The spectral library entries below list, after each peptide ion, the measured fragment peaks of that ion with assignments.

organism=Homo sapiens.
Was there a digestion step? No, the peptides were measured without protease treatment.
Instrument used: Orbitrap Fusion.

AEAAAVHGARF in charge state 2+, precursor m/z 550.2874
- 102.054 ... 5.9 imm(E)
- 110.071 ... 11.8 imm(H)
- 115.087 ... 2.7 int(AA-CO)
- 129.102 ... 4.1
- 143.081 ... 5.9 int(AA)
- 143.118 ... 1.6
- 155.082 ... 5.6
- 173.092 ... 28.4 a_2
- 173.439 ... 5.5
- 183.077 ... 1.5 b_2-H2O
- 195.088 ... 2.1 int(HG)
- 201.087 ... 51.3 b_2
- 214.119 ... 10.0 int(AAA)
- 227.103 ... 3.6
- 242.149 ... 1.5 int(AAV)
- 254.113 ... 1.8 b_3-H2O
- 272.124 ... 33.4 b_3
- 285.155 ... 1.7
- 290.117 ... 1.7
- 294.156 ... 21.4 y_5(2+)
- 298.140 ... 4.3
- 300.119 ... 4.6
- 303.178 ... 7.8
- 305.160 ... 1.8 y_2-NH3
- 313.839 ... 2.3
- 313.863 ... 2.3
- 315.167 ... 3.8 a_4
- 322.188 ... 2.2 y_2
- 325.150 ... 3.1 b_4-H2O
- 343.161 ... 15.2 b_4
- 343.691 ... 3.9 y_6(2+)
- 369.178 ... 1.9
- 376.712 ... 1.6
- 379.209 ... 7.6 y_7(2+)
- 386.202 ... 2.1 a_5
- 393.225 ... 1.7 y_3
- 396.186 ... 1.7 b_5-H2O
- 414.199 ... 6.4 b_5
- 414.728 ... 9.6 y_8(2+)
- 440.236 ... 9.8
- 450.247 ... 52.8 y_4
- 468.247 ... 3.0
- 479.273 ... 2.0
- 505.764 ... 2.0 y_10-H2O(2+)
- 539.306 ... 6.0
- 570.280 ... 11.2 y_5-NH3
- 573.349 ... 2.7
- 587.306 ... 100.0 y_5
- 610.342 ... 8.0
- 669.348 ... 2.2 y_6-NH3
- 681.379 ... 5.5
- 686.373 ... 56.1 y_6
- 734.406 ... 2.7
- 740.383 ... 2.9 y_7-NH3
- 752.415 ... 8.8
- 757.411 ... 72.9 y_7
- 811.422 ... 2.5 y_8-NH3
- 828.448 ... 56.8 y_8
- 871.739 ... 2.5
- 871.854 ... 2.4
- 871.943 ... 1.8
- 882.461 ... 5.8 y_9-NH3
- 899.484 ... 68.4 y_9
- 1028.529 ... 2.3 y_10
How sure: near certain, 99%

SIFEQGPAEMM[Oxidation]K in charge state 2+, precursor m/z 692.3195
- 101.070 ... 6.0 imm(Q)
- 120.081 ... 62.3 imm(F)
- 147.113 ... 6.3 y_1
- 173.129 ... 100.0 a_2
- 201.124 ... 44.7 b_2
- 230.150 ... 5.1 y_2-CH4SO
- 240.098 ... 6.3 int(EQ-H2O)
- 249.124 ... 33.1
- 257.197 ... 5.0
- 258.109 ... 4.2 int(EQ)
- 266.114 ... 5.6
- 277.119 ... 37.5 y_2-NH3
- 279.083 ... 4.2 int(MM[Oxidation])
- 294.148 ... 26.3 y_2
- 298.140 ... 10.1 int(PAE)
- 303.171 ... 7.0
- 309.156 ... 4.9
- 337.151 ... 8.0
- 348.192 ... 17.5 b_3
- 355.162 ... 5.8 int(GPAE)
- 361.191 ... 14.2 y_3-CH4SO
- 361.665 ... 5.6 y_6(2+)
- 405.177 ... 11.9 int(FEQ)
- 410.203 ... 3.9
- 425.189 ... 27.8 y_3
- 429.181 ... 5.4 int(PAEM)
- 445.200 ... 10.0 y_8-H2O(2+)
- 462.200 ... 3.7 int(FEQG)
- 465.210 ... 5.9
- 466.194 ... 14.2
- 472.223 ... 6.1
- 477.235 ... 5.7 b_4
- 486.202 ... 6.3
- 490.234 ... 10.3 y_4-CH4SO
- 536.221 ... 6.2 y_4-H2O
- 554.232 ... 17.8 y_4
- 569.239 ... 5.5
- 574.251 ... 3.6
- 576.222 ... 3.5
- 594.256 ... 4.6
- 597.235 ... 5.3
- 625.268 ... 6.2 y_5
- 658.325 ... 37.3 y_6-CH4SO
- 697.343 ... 4.2
- 704.312 ... 3.9 y_6-H2O
- 715.345 ... 84.4 y_7-CH4SO
- 722.322 ... 43.2 y_6
- 761.339 ... 6.5 y_7-H2O
- 779.344 ... 94.9 y_7
- 825.393 ... 21.8
- 826.378 ... 54.0
- 843.405 ... 13.7 y_8-CH4SO
- 889.393 ... 14.0 y_8-H2O
- 890.377 ... 47.3 y_8-NH3
- 907.400 ... 14.2 y_8
- 937.408 ... 5.0
- 954.436 ... 16.8
- 972.447 ... 26.5 y_9-CH4SO
- 1001.407 ... 6.4
- 1018.433 ... 11.4 y_9-H2O
- 1036.444 ... 23.7 y_9
- 1083.497 ... 4.7
- 1119.516 ... 36.0 y_10-CH4SO
- 1183.514 ... 27.0 y_10
How sure: very likely, 95%